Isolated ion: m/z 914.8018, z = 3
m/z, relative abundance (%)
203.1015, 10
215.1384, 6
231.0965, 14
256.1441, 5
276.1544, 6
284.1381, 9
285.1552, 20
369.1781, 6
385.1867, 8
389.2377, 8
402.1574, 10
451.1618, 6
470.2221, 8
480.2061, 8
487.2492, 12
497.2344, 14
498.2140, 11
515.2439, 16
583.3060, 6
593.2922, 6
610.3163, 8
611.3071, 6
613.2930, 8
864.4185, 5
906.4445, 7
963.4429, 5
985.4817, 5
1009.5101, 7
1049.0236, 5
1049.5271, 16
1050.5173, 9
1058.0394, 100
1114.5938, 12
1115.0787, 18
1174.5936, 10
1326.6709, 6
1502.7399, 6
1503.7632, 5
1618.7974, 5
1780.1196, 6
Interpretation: TENGLIPWTLDNTISEENRAVIEK [fairly confident, 90%]
Mods: none
Formula: C119H192N32O42
Mass error: -1.3 ppm
Share of listed intensity explained: 70%
Source protein: Deubiquitinase MYSM1 (MYSM1, Q5VVJ2)
Organism: Homo sapiens
Ion assignments:
203.10 → a2
215.14 → TL internal
231.10 → b2
256.14 → PW-CO internal
276.15 → y2
284.14 → PW internal
285.16 → NGL internal
385.19 → PWT internal
389.24 → y3
402.16 → b4
487.25 → a5
497.23 → b5-H2O
498.21 → b5-NH3
515.24 → b5
610.32 → b6-H2O
611.31 → b6-NH3
613.29 → PWTLD internal
1009.51 → y17^2+
1049.02 → y18-H2O^2+
1049.53 → y18-NH3^2+
1058.04 → y18^2+
1174.59 → y10

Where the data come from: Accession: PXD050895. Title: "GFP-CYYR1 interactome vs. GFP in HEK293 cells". Sampled organism(s): Homo sapiens. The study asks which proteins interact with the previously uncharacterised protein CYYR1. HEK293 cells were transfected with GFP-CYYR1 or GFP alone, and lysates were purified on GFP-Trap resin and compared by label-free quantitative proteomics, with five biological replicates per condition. Recorded for this sample: strain: HEK293; material: cell lysate; extract: GFP-Trap affinity pull-down. The proteins underwent trypsin digestion. Fragmentation: HCD; instrument: Q Exactive HF-X.